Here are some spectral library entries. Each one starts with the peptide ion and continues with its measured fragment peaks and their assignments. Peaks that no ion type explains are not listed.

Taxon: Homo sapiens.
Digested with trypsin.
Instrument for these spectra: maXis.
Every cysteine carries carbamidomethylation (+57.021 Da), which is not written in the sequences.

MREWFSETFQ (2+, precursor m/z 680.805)
294.145 / 228 (y2)
474.702 / 188 (b7-H2O++)
603.275 / 431 (b4)
733.303 / 202 (b5-NH3)
750.336 / 999 (b5)
837.378 / 407 (b6)
1049.444 / 516 (b8-H2O)
1067.470 / 361 (b8)
1214.525 / 638 (b9)
Estimated probability: 98%